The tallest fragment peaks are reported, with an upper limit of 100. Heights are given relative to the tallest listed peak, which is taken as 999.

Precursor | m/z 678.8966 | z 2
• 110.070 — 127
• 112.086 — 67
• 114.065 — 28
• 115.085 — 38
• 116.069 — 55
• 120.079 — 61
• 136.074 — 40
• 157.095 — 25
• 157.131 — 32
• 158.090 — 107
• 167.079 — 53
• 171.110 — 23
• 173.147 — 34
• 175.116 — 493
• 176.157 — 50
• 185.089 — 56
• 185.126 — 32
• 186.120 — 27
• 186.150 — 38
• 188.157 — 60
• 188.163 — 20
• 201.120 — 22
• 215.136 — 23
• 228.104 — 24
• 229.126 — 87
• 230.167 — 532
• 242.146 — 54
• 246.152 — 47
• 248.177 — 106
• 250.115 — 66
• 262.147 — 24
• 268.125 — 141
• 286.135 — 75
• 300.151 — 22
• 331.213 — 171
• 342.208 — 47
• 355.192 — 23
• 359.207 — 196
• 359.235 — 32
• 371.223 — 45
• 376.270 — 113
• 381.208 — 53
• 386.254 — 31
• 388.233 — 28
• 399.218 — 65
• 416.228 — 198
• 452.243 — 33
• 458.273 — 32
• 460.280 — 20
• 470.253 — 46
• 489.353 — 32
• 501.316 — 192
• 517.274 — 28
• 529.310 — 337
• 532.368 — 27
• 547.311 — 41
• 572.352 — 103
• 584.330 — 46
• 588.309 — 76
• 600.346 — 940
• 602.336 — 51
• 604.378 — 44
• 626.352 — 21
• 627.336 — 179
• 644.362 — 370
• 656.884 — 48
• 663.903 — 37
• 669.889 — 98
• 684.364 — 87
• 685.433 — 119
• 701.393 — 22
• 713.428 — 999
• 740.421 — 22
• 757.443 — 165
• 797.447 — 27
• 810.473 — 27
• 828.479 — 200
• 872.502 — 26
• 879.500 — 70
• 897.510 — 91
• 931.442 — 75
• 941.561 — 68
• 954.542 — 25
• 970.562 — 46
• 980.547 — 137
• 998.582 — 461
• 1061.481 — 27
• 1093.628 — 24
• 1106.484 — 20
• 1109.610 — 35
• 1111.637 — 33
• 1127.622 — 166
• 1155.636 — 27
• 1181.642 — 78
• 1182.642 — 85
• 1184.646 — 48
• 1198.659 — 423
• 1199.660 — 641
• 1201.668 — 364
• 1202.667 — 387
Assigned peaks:
- 175.116: y1
- 246.152: y2
- 359.235: y3
- 460.280: y4
- 547.311: y5
- 644.362: y6
- 757.443: y7
- 828.479: y8
- 941.561: y9
- 998.582: y10
- 359.207: b1
- 416.228: b2
- 529.310: b3
- 600.346: b4
- 713.428: b5
- 897.510: b7
- 1111.637: b9
- 158.090: y1-17
- 229.126: y2-17
- 342.208: y3-17
- 626.352: y6-18
- 627.336: y6-17
- 740.421: y7-17
- 810.473: y8-18
- 879.500: b7-18
- 980.547: b8-18
- 1093.628: b9-18
- 331.213: a1
- 388.233: a2
- 501.316: a3
- 572.352: a4
- 685.433: a5
- 669.889: p-18^2
- 157.095: internal PS-28
- 157.131: internal LA-28
- 167.079: internal PS-18
- 171.110: internal GL
- 185.089: internal PS
- 185.126: internal LA
- 215.136: internal TL
- 242.146: internal GLA
- 268.125: internal PST-18
- 286.135: internal PST
- 399.218: internal LPST
- 470.253: internal PSTLA
- 112.086: imm(R-17)
- 230.167: intact tag
Interpretation: [TMT6plex]-EGLALPSTLAR
Conf.: very high
Alternatives: none in contention
Chemical formula: C57[13C]4H106N15[15N]O18
Mass error: -13.9 ppm
Bond coverage: 10 of 10
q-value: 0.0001
Protein match: Replication factor C subunit 3 (Rfc3, Q8R323)
Protein's organism: Mus musculus

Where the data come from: Taxon: Mus musculus. Experimental condition: run type: fraction series; material: striatum; mixed conditions: vehicle + L-dopa and sitagliptin + L-dopa; fraction: fraction 01. Enzyme used for proteolysis: trypsin. Measured on Orbitrap Exploris 240 (HCD).